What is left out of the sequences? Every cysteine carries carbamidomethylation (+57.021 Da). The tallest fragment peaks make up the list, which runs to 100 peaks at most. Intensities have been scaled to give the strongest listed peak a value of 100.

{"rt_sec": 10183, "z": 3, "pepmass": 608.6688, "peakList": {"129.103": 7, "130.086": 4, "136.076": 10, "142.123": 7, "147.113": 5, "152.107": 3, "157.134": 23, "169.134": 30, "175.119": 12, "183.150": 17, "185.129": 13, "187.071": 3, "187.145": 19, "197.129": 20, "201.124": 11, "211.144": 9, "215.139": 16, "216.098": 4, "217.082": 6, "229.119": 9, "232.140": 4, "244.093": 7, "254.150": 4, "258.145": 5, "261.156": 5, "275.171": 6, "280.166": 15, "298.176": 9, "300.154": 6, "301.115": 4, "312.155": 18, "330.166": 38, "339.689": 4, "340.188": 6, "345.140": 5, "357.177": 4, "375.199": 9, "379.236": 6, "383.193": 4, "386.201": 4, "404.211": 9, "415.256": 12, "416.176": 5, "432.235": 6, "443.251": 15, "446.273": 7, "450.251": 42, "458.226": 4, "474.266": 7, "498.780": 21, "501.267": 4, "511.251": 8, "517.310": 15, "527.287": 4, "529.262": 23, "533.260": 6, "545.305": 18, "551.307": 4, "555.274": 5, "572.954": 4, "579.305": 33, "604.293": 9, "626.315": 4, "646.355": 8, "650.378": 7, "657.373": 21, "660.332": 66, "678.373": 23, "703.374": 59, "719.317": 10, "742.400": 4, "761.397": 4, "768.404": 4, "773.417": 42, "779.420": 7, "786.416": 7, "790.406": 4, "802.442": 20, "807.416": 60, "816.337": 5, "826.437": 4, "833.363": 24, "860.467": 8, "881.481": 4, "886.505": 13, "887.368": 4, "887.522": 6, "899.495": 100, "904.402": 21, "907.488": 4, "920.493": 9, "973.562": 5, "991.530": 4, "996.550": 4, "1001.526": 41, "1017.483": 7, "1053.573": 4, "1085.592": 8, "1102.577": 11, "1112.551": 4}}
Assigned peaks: 175.119 -> y1; 232.140 -> y2; 446.273 -> y4; 517.310 -> y5; 646.355 -> y6; 703.374 -> y7; 802.442 -> y8; 899.495 -> y9; 450.251 -> y9^2+; 1085.592 -> y11; 185.129 -> b2; 300.154 -> b3; 458.226 -> b5; 529.262 -> b6; 626.315 -> b7; 826.437 -> b9; 881.481 -> y9-H2O; 383.193 -> b4-H2O; 511.251 -> b6-H2O; 907.488 -> b10-H2O; 157.134 -> a2; 501.267 -> a6; 254.150 -> internal PVG; 280.166 -> internal PIS-H2O; 298.176 -> internal PIS; 345.140 -> internal ADTG; 357.177 -> internal VGEA; 555.274 -> internal PVGEAT
Peptide candidates:
  IADTGAPISVPVGEATLGR | very high
PTMs: none; Formula: C79H134N22O27; Error: +3.1 ppm; Share of listed intensity explained: 32%

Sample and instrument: Experimental condition: organism: Synechococcus; treatment: cyanophage infection. Protein digestion was performed with trypsin. Tandem mass spectra were obtained on Q Exactive by means of HCD fragmentation.